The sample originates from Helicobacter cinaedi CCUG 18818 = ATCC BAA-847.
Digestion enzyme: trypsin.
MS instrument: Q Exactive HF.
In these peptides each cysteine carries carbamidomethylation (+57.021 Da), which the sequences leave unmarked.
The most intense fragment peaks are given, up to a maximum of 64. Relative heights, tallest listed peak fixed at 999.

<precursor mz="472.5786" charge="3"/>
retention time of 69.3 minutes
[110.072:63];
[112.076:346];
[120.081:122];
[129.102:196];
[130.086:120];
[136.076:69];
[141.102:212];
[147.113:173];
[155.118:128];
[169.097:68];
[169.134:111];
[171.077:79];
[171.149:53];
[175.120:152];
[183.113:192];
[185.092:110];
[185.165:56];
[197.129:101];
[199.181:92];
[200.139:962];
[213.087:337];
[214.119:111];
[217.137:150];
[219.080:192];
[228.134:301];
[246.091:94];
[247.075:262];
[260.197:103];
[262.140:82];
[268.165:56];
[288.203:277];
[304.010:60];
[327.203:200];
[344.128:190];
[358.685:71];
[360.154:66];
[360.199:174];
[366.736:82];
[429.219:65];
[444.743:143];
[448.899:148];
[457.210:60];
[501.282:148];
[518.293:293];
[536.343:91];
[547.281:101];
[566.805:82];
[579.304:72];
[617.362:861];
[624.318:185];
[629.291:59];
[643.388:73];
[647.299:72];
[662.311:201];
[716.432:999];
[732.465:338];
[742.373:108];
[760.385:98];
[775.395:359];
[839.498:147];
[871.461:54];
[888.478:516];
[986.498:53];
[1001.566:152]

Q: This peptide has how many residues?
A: Residue count: 12.

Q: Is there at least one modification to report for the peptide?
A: No, none to report.

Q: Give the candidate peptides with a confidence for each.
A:
  APDMILIDREDK, probability 0.99

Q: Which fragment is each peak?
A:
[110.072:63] n/a;
[112.076:346] n/a;
[120.081:122] n/a;
[129.102:196] y(1)-H2O;
[130.086:120] y(1)-NH3;
[136.076:69] n/a;
[141.102:212] a(2);
[147.113:173] y(1);
[155.118:128] n/a;
[169.097:68] b(2);
[169.134:111] n/a;
[171.077:79] n/a;
[171.149:53] n/a;
[175.120:152] n/a;
[183.113:192] n/a;
[185.092:110] n/a;
[185.165:56] n/a;
[197.129:101] n/a;
[199.181:92] n/a;
[200.139:962] n/a;
[213.087:337] n/a;
[214.119:111] n/a;
[217.137:150] n/a;
[219.080:192] n/a;
[228.134:301] n/a;
[246.091:94] n/a;
[247.075:262] n/a;
[260.197:103] n/a;
[262.140:82] y(2);
[268.165:56] n/a;
[288.203:277] n/a;
[304.010:60] n/a;
[327.203:200] n/a;
[344.128:190] internal PDM;
[358.685:71] n/a;
[360.154:66] n/a;
[360.199:174] n/a;
[366.736:82] n/a;
[429.219:65] n/a;
[444.743:143] y(7)++;
[448.899:148] y(11)+++;
[457.210:60] internal PDMI;
[501.282:148] y(8)++;
[518.293:293] n/a;
[536.343:91] n/a;
[547.281:101] y(4);
[566.805:82] y(9)++;
[579.304:72] n/a;
[617.362:861] n/a;
[624.318:185] y(10)++;
[629.291:59] n/a;
[643.388:73] n/a;
[647.299:72] n/a;
[662.311:201] y(5);
[716.432:999] n/a;
[732.465:338] n/a;
[742.373:108] n/a;
[760.385:98] n/a;
[775.395:359] y(6);
[839.498:147] n/a;
[871.461:54] n/a;
[888.478:516] y(7);
[986.498:53] n/a;
[1001.566:152] y(8)